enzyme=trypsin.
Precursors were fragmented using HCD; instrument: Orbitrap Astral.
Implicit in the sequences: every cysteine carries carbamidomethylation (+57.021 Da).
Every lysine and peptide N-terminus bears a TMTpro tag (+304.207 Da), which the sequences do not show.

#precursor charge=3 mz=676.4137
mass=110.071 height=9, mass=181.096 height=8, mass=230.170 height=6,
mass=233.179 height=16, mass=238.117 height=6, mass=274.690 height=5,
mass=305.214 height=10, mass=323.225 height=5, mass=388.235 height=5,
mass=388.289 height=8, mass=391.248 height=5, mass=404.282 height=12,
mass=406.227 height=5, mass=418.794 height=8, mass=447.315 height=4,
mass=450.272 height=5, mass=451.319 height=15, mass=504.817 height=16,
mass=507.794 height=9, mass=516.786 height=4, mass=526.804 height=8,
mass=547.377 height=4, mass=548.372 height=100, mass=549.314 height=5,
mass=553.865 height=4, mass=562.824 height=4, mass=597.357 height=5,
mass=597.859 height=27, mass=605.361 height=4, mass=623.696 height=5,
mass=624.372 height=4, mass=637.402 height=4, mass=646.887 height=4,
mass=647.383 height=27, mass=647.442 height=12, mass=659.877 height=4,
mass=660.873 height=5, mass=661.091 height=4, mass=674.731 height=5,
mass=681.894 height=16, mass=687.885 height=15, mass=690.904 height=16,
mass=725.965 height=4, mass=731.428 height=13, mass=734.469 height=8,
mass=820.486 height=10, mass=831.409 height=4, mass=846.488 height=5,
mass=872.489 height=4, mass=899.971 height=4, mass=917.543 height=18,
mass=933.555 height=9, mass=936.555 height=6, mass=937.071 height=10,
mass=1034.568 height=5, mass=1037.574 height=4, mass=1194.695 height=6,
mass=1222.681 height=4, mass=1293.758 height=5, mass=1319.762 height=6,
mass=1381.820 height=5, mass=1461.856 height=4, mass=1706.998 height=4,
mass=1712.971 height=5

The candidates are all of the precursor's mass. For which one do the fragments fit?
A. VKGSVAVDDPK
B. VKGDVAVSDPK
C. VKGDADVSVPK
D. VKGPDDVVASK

C; VKGDADVSVPK. Matches among the b and y ions: 6 for A, 7 for B, 14 for C and 6 for D.

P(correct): 99%
What each peak is: 451.319 -> y1 | 548.372 -> y2 | 274.690 -> y2++ | 647.442 -> y3 | 734.469 -> y4 | 404.282 -> b1 | 418.794 -> b2++ | 447.315 -> b3++ | 504.817 -> b4++ | 1194.695 -> b6 | 597.859 -> b6++ | 1293.758 -> b7 | 647.383 -> b7++ | 690.904 -> b8++ | 681.894 -> b8-H2O++ | 1461.856 -> b9-H2O | 731.428 -> b9-H2O++ | 605.361 -> internal-KGD | 305.214 -> tag ion